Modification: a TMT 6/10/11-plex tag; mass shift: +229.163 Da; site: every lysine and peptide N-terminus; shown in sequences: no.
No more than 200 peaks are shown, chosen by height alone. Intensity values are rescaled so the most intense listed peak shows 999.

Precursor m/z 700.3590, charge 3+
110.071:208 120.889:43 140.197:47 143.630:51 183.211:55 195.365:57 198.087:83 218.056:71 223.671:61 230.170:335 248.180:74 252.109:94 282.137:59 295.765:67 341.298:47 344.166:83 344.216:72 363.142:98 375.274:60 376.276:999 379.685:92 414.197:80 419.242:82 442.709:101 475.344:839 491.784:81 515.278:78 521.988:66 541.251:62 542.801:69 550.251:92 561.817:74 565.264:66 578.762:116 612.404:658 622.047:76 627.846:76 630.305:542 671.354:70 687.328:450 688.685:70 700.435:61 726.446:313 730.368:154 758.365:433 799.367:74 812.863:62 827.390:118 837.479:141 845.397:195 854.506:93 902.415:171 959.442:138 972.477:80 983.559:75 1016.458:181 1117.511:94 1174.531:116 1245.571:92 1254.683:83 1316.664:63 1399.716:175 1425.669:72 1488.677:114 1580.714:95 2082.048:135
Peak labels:
y1 +K	376.276
y2 +V	475.344
y3 +H	612.404
y4 +N	726.446
y5 +Q	854.506
y7^2 +GA	491.784
y11	1254.683
y11^2	627.846
y12^2 +S	671.354
b2 +GG	344.216
b5 +GGG	515.278
b6 +D	630.305
b7 +G	687.328
b8 +A	758.365
b9 +S	845.397
b10 +G	902.415
b11 +G	959.442
b12 +G	1016.458
b13 +T	1117.511
b14 +G	1174.531
b15 +A	1245.571
b18^2 +QNH	812.863
y5-NH3	837.479
y5-NH3^2	419.242
y9-H2O^2	561.817
b9-H2O	827.390
a8	730.368
int NH	252.109
imm. H	110.071
whole tag	230.170
Peptide call: GGGGGDGASGGGTGAQNHVK, probability 99%
Error: -0.3 ppm | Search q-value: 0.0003 | Order not fixed by the main ion series: G1-G2

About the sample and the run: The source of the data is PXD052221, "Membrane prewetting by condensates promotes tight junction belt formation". The origin of the sample is Canis lupus familiaris. Experimental condition: strain: MDCK-II. Digestion: trypsin. These spectra were measured on Orbitrap Fusion Lumos.